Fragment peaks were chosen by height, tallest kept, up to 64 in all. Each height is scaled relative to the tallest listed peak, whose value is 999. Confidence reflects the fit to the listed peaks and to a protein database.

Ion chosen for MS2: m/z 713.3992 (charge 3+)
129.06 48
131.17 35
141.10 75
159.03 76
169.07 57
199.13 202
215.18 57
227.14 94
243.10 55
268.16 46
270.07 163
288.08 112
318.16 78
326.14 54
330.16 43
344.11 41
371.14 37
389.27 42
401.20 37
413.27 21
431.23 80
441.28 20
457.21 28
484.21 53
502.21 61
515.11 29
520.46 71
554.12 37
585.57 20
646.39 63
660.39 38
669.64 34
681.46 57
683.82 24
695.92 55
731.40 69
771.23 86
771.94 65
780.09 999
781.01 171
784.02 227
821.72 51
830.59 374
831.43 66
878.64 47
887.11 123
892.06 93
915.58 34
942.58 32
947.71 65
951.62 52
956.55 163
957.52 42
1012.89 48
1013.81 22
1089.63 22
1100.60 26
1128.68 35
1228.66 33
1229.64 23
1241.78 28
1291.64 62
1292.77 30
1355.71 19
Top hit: ILETDPLQQGQALASALKNK
Match probability: 99%
Modified residues: none; Theoretical neutral mass: 2137.1743 Da; Error: +0.7 ppm; Explained intensity: 25%; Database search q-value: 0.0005; Organism: Mus musculus; Precursor neutral mass: 2137.176 Da; Order taken from the database: P6-Q8, G10-Q11, A12-L13, S15-A16, N19-K20
Fragment ions:
y1-H2O 129.06
y2++ 131.17
a2 199.13
b2 227.14
y2-H2O 243.10
y3 389.27
b4 457.21
y4 502.21
y6 660.39
y7 731.40
y15++ 784.02
y17++ 892.06
y9 915.58
y18++ 956.55
y11 1100.60
y12 1228.66
y12 isotope 1229.64

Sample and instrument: Sample origin: Mus musculus. The study identifies proteins that form complexes with SRGAP2 in developing synapses. Experimental condition: strain: Swiss; material: brain synaptic membrane fraction; time: postnatal day 15; extract: co-immunoprecipitation, on-bead tryptic digest. Protease used: trypsin. Acquired on Orbitrap Fusion with HCD. MS2 resolution: low (0.5 m/z tolerance).